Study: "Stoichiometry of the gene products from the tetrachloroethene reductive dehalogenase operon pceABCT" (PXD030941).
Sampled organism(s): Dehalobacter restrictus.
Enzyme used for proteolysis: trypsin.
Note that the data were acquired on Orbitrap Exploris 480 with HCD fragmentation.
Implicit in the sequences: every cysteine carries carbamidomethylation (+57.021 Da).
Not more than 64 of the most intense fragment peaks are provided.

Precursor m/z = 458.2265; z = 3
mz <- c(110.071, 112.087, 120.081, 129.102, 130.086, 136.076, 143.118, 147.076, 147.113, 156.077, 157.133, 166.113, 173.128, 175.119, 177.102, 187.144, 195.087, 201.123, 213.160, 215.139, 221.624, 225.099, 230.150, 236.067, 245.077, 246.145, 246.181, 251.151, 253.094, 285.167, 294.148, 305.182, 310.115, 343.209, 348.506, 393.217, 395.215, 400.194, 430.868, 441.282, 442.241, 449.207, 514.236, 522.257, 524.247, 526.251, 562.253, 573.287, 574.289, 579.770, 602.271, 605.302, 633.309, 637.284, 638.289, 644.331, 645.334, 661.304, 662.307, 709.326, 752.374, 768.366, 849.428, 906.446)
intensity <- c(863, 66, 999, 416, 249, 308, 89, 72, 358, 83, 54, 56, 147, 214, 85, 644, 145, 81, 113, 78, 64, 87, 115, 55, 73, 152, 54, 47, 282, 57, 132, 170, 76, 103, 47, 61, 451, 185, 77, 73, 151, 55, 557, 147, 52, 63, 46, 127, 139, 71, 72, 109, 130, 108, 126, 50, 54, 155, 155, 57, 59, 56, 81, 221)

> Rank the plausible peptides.
TLDHGPFYHGTK [0.99]

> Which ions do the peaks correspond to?
110.071: H immonium
120.081: F immonium
129.102: y1-H2O
130.086: y1-NH3
136.076: Y immonium
147.113: y1
187.144: a2
195.087: internal-HG
215.139: b2
221.624: y4++
225.099: internal-DH-CO
230.150: y2-H2O
253.094: internal-DH
294.148: y5-H2O++
305.182: y3
310.115: internal-DHG
348.506: y9+++
442.241: y4
522.257: y9++
524.247: b5
579.770: y10++
602.271: internal-PFYHG
605.302: y5
752.374: y6
768.366: b7
849.428: y7
906.446: y8
Another precursor seems to contribute: RQDNFADEVM[Oxidation]K, charge 3, m/z 456.88; its peaks: b2 285.167, y3 393.217, b3 400.194, b4 514.236, y5 637.284, b5 661.304